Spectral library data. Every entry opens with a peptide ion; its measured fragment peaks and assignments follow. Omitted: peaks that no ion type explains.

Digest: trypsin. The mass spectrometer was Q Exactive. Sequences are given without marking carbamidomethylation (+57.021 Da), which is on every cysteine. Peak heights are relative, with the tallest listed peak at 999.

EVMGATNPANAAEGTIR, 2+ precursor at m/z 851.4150
[129.066, 15] "internal-GA"
[175.120, 47] "y1"
[189.070, 36] "internal-MG"
[201.124, 144] "a2"
[211.109, 30] "b2-H2O"
[212.104, 26] "internal-NP"
[216.100, 23] "internal-TN"
[229.119, 154] "b2"
[230.114, 25] "internal-GAT"
[258.109, 18] "internal-AEG"
[260.108, 54] "internal-MGA"
[283.140, 17] "internal-NPA"
[288.204, 21] "y2"
[342.150, 77] "b3-H2O"
[360.163, 21] "b3"
[361.155, 33] "internal-MGAT"
[399.171, 102] "b4-H2O"
[417.183, 33] "b4"
[446.274, 120] "y4"
[460.225, 49] "a5"
[470.209, 40] "b5-H2O"
[488.221, 38] "b5"
[500.268, 79] "y10 2+"
[557.293, 17] "y11 2+"
[571.257, 55] "b6-H2O"
[575.317, 63] "y5"
[589.274, 23] "b6"
[646.357, 118] "y6"
[663.334, 16] "y14-NH3 2+"
[685.299, 27] "b7-H2O"
[703.311, 15] "b7"
[717.392, 115] "y7"
[728.361, 15] "y15-H2O 2+"
[728.854, 23] "y15-NH3 2+"
[737.364, 22] "y15 2+"
[831.435, 124] "y8"
[902.474, 83] "y9"
[981.518, 18] "y10-H2O"
[982.500, 49] "y10-NH3"
[999.527, 999] "y10"
[1096.547, 22] "y11-NH3"
[1113.570, 310] "y11"
[1214.618, 330] "y12"
[1285.658, 65] "y13"
[1325.661, 15] "y14-NH3"
[1342.676, 170] "y14"
[1473.723, 76] "y15"
P(correct): 0.99

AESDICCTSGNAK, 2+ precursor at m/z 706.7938
[102.056, 69] "imm. E"
[133.044, 47] "imm. C(cam)"
[147.113, 77] "y1"
[173.093, 471] "a2"
[201.088, 724] "b2"
[203.068, 86] "internal-SD"
[218.151, 76] "y2"
[288.121, 54] "b3"
[385.138, 75] "b4-H2O"
[389.213, 130] "y4"
[403.150, 272] "b4"
[449.182, 155] "y8 2+"
[476.249, 212] "y5"
[577.296, 218] "y6"
[737.328, 468] "y7"
[880.332, 89] "y8-NH3"
[897.362, 999] "y8"
[1010.447, 376] "y9"
[1125.464, 160] "y10"
[1212.506, 441] "y11"
P(correct): 0.99

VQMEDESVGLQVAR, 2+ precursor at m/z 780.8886
[175.120, 105] "y1"
[200.141, 36] "a2"
[211.109, 222] "b2-NH3"
[228.135, 832] "b2"
[243.081, 37] "internal-ME-H2O"
[245.078, 27] "internal-ED"
[246.158, 109] "y2"
[261.092, 50] "internal-ME"
[345.224, 85] "y3"
[359.178, 97] "b3"
[473.288, 92] "y4"
[586.370, 37] "y5"
[643.392, 469] "y6"
[722.346, 91] "y13-H2O 2+"
[742.457, 199] "y7"
[829.492, 230] "y8"
[958.540, 214] "y9"
[1073.567, 403] "y10"
[1184.605, 47] "y11-H2O"
[1202.608, 398] "y11"
[1333.648, 999] "y12"
[1444.677, 47] "y13-NH3"
P(correct): 0.99

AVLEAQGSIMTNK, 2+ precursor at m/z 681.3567
[102.056, 75] "imm. E"
[104.054, 72] "imm. M"
[129.103, 542] "y1-H2O"
[143.119, 659] "a2"
[147.114, 195] "y1"
[171.114, 832] "b2"
[201.089, 68] "internal-EA"
[215.140, 285] "internal-LE-CO"
[243.135, 608] "internal-LE"
[261.158, 220] "y2"
[284.198, 361] "b3"
[314.173, 219] "internal-LEA"
[362.205, 271] "y3"
[413.241, 182] "b4"
[430.722, 69] "y8-H2O 2+"
[493.246, 461] "y4"
[693.366, 66] "y6"
[750.384, 613] "y7"
[861.409, 286] "y8-NH3"
[878.435, 302] "y8"
[949.485, 999] "y9"
[1078.534, 475] "y10"
P(correct): 0.99

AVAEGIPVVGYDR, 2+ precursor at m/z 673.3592
[143.119, 191] "a2"
[169.134, 21] "internal-PV-CO"
[171.114, 177] "b2"
[173.093, 14] "internal-AE-CO"
[175.120, 78] "y1"
[187.073, 12] "internal-EG"
[197.130, 33] "internal-PV"
[201.088, 66] "internal-AE"
[242.151, 101] "b3"
[258.110, 152] "internal-AEG"
[290.147, 12] "y2"
[296.198, 13] "internal-PVV"
[300.157, 26] "internal-VAE"
[310.214, 22] "internal-IPV"
[343.200, 85] "a4"
[353.184, 33] "b4-H2O"
[357.179, 21] "internal-VAEG"
[371.194, 60] "b4"
[400.222, 23] "a5"
[403.216, 48] "y7 2+"
[410.206, 13] "b5-H2O"
[428.216, 71] "b5"
[510.234, 54] "y4"
[513.306, 65] "a6"
[523.286, 12] "b6-H2O"
[541.301, 28] "b6"
[609.302, 54] "y5"
[708.371, 17] "y6"
[788.402, 23] "y7-NH3"
[805.425, 999] "y7"
[918.508, 33] "y8"
[975.530, 167] "y9"
[1104.573, 77] "y10"
[1175.612, 128] "y11"
P(correct): 0.99

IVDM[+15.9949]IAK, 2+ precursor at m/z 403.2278
[72.082, 121] "imm. V"
[84.082, 41] "imm. K-NH3"
[86.097, 999] "imm. L/I"
[104.054, 18] "imm. M"
[129.103, 59] "y1-H2O"
[130.087, 32] "y1-NH3"
[147.113, 54] "y1"
[185.166, 280] "a2"
[200.140, 11] "y2-H2O"
[213.161, 52] "b2"
[218.151, 44] "y2"
[263.071, 54] "internal-DM[+15.9949]"
[331.236, 26] "y3"
[362.139, 39] "internal-VDM[+15.9949]"
[376.155, 39] "internal-DM[+15.9949]I"
[414.273, 15] "y4-CH4SO"
[447.194, 13] "internal-DM[+15.9949]IA"
[475.222, 15] "b4"
[478.272, 30] "y4"
[529.301, 99] "y5-CH4SO"
[593.300, 152] "y5"
[628.369, 86] "y6-CH4SO"
[692.367, 116] "y6"
P(correct): 0.99